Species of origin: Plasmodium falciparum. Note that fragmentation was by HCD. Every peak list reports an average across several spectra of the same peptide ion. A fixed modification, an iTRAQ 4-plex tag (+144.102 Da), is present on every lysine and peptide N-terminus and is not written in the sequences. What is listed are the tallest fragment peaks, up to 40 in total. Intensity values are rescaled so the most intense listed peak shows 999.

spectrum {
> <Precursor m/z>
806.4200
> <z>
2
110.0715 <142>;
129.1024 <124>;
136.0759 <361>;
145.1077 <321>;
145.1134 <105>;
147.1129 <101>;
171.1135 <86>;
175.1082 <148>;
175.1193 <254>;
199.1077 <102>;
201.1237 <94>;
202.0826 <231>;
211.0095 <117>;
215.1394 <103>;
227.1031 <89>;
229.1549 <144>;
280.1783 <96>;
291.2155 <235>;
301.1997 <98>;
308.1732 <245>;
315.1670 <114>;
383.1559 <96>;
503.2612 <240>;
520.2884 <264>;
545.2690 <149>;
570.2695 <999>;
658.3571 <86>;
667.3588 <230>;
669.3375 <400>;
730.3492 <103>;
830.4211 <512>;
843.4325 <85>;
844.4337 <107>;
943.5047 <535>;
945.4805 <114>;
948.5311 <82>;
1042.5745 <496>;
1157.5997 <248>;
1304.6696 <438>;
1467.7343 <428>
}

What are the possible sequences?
{"YFDVLYFPTFR": "99%"}

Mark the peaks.
570.2695: b3
943.5047: y7
830.4211: y6
1042.5745: y8
1304.6696: y10
669.3375: b4
136.0759: immonium Y
145.1077: cleaved tag
520.2884: y4
175.1193: y1
1157.5997: y9
308.1732: b1
503.2612: y4-NH3
667.3588: y5
945.4805: b6
199.1077: int(PT)
280.1783: a1
171.1135: int(PT-CO)